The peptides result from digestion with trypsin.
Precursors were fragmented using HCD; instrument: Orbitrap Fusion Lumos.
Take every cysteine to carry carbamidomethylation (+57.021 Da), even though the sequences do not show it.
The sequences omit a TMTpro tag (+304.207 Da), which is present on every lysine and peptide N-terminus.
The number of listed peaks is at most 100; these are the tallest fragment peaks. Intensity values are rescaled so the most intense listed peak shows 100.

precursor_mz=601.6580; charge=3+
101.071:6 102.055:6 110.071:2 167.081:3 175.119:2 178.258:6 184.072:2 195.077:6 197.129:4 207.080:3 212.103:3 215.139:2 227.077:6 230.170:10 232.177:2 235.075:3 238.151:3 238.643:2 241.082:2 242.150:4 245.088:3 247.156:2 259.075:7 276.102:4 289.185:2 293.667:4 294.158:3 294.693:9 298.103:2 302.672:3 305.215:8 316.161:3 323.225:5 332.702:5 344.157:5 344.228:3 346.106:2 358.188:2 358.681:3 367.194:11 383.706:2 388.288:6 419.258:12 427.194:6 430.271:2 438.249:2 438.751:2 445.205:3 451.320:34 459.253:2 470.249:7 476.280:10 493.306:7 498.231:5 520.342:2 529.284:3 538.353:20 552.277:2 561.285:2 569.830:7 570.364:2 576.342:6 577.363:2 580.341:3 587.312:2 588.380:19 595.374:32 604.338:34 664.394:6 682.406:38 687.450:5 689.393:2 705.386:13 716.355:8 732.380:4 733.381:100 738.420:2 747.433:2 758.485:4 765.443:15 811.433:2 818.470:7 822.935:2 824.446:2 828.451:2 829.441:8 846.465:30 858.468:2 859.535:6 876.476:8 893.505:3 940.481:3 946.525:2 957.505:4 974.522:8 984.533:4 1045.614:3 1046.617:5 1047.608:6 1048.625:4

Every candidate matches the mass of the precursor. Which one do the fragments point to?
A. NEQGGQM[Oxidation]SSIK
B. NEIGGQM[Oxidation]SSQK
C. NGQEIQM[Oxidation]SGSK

(C)
A count of matched b and y ions gives 3 for A, 2 for B and 12 for C.

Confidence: near certain, 99%
Peak annotations: 451.320 = y_1; 538.353 = y_2; 595.374 = y_3; 682.406 = y_4; 829.441 = y_5; 957.505 = y_6; 419.258 = b_1; 476.280 = b_2; 604.338 = b_3; 733.381 = b_4; 846.465 = b_5; 974.522 = b_6; 520.342 = y_2-H2O; 577.363 = y_3-H2O; 289.185 = y_3-H2O++; 664.394 = y_4-H2O; 332.702 = y_4-H2O++; 765.443 = y_5-CH4SO; 811.433 = y_5-H2O; 893.505 = y_6-CH4SO; 940.481 = y_6-NH3; 470.249 = y_6-H2O++; 459.253 = b_2-NH3; 587.312 = b_3-NH3; 716.355 = b_4-NH3; 828.451 = b_5-H2O; 576.342 = a_3; 705.386 = a_4; 818.470 = a_5; 946.525 = a_6; 207.080 = int(M[Oxidation]S-CO); 235.075 = int(M[Oxidation]S); 242.150 = int(IQ); 276.102 = int(QM[Oxidation]); 101.071 = immonium Q; 102.055 = immonium E; 305.215 = tag ion